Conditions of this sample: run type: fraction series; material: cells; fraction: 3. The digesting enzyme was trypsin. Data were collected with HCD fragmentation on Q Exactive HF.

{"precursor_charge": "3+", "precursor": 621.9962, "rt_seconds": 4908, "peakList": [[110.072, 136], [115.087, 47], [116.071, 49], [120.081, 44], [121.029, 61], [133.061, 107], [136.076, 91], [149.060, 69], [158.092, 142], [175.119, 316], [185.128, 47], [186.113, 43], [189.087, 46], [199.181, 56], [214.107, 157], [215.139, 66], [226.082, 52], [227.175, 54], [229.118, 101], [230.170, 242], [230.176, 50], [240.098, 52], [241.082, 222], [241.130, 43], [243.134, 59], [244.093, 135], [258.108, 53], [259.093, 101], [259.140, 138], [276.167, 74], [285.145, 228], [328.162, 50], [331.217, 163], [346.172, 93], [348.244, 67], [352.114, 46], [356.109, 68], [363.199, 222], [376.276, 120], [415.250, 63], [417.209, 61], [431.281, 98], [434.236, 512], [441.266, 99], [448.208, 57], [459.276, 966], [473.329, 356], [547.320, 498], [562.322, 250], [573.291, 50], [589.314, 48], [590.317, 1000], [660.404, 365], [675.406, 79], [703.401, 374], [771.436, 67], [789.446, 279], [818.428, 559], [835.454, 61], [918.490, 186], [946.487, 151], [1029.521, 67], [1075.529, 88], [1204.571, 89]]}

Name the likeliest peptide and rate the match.
(+229.16)-TQMLDQEELLASTR
Confidence: 99%
Other contenders: none close

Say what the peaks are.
{"158.09": "y1-NH3", "175.12": "y1", "185.13": "int. LA", "189.09": "int. ST", "199.18": "int. LL-CO", "215.14": "int. EL-CO", "227.18": "int. LL", "229.12": "int. LD", "230.17": "tag ion", "240.10": "int. QE-H2O", "241.08": "int. EE-H2O", "243.13": "int. EL", "244.09": "int. DQ", "258.11": "int. QE", "259.09": "int. EE", "259.14": "y2-NH3", "276.17": "y2", "331.22": "b1", "346.17": "y3-NH3", "363.20": "y3", "417.21": "y4-NH3", "431.28": "a2", "434.24": "y4", "441.27": "b2-H2O", "459.28": "b2", "547.32": "y5", "562.32": "a3", "573.29": "b3-NH3", "590.32": "b3", "660.40": "y6", "675.41": "a4", "703.40": "b4", "771.44": "y7-H2O", "789.45": "y7", "818.43": "b5", "918.49": "y8", "946.49": "b6", "1029.52": "y9-NH3", "1075.53": "b7", "1204.57": "b8"}

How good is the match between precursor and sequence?
Against the calculated m/z of 621.9943, the error is +3.1 ppm.

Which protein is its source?
Kinesin-1 heavy chain (KIF5B, P33176), residues 451 to 464.